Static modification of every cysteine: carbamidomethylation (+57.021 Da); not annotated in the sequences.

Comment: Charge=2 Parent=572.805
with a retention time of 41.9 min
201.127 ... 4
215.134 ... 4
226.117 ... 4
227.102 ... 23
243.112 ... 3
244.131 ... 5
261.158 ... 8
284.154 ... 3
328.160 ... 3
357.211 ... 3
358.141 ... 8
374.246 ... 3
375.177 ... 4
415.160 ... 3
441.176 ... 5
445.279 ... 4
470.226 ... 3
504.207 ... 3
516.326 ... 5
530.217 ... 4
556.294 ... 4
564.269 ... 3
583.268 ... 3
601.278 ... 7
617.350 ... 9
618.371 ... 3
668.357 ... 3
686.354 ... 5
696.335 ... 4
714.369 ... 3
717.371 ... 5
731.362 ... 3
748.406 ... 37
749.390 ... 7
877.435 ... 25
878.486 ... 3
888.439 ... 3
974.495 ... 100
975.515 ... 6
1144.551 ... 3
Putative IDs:
1) AVPEMTAALNK [almost certain]
Formula: C49H85N13O16S; Intensity explained: 66%; Bonds covered: 7 of 10; Precursor neutral mass: 1143.595 Da; Stretches of unproven order: A1-V2, T6-A7, N10-K11
Identified fragments:
261.158: y2
374.246: y3
445.279: y4
617.350: y6
748.406: y7
877.435: y8
974.495: y9
244.131: y2-NH3
357.211: y3-NH3
731.362: y7-NH3
227.102: int. PE

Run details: The origin of the sample is Oncorhynchus mykiss. Digestion protease: trypsin. Instrument | TripleTOF 5600.